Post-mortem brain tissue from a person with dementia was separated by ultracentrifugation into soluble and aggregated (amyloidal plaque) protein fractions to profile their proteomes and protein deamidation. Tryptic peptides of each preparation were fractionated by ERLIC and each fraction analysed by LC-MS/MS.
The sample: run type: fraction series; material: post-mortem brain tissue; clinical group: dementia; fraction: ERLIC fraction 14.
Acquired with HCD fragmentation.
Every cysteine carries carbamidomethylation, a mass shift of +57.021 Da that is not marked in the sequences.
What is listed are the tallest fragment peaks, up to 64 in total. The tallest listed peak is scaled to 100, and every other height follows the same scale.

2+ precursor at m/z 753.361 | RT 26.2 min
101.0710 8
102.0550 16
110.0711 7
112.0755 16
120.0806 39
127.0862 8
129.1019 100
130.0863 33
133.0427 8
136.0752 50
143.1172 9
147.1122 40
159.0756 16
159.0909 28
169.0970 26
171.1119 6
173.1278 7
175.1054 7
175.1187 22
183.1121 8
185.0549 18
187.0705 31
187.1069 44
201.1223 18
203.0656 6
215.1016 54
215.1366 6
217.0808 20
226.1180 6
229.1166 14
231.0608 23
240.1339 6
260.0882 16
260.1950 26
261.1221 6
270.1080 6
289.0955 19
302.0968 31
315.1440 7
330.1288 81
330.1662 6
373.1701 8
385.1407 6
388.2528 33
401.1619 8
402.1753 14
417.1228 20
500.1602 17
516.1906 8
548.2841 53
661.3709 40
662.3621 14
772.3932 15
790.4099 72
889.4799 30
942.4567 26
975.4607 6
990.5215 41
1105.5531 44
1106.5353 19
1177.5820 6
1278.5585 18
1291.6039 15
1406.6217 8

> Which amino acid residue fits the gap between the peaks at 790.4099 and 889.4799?
The residue mass of valine (V) is 99.0684, which matches the gap of 99.0700.

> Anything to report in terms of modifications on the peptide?
No, none.

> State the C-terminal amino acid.
Lysine (K)

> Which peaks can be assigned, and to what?
147.1122  y_1
260.1950  y_2
388.2528  y_4
548.2841  y_5
661.3709  y_6
790.4099  y_7
889.4799  y_8
990.5215  y_9
1105.5531  y_10
1291.6039  y_12
1406.6217  y_13
215.1016  b_2
330.1288  b_3
401.1619  b_4
516.1906  b_5
129.1019  y_1-H2O
130.0863  y_1-NH3
772.3932  y_7-H2O
187.1069  a_2
373.1701  a_4
159.0756  DA-CO internal
173.1278  TV-CO internal
183.1121  TV-H2O internal
187.0705  DA internal
201.1223  TV internal
203.0656  DD-CO internal
217.0808  DT internal
229.1166  VE internal
231.0608  DD internal
289.0955  CGA internal
302.0968  DDA internal
330.1662  TVE internal
402.1753  LCGA internal
417.1228  DDAD internal
102.0550  imm(E)
133.0427  imm(C(cam))

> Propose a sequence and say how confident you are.
* VDDADTVELCGALK (confidence 99%)

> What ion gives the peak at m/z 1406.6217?
The annotation at m/z 1406.6217 is y_13, which stands for the last 13 residues (DDADTVELCGALK), charge 1+.

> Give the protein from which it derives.
Glycerol-3-phosphate dehydrogenase 1-like protein (GPD1L, Q8N335), residues 193 to 206.

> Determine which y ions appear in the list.
y1, y2, y4, y5, y6, y7, y8, y9, y10, y12 and y13.

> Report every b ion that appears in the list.
b2, b3, b4 and b5.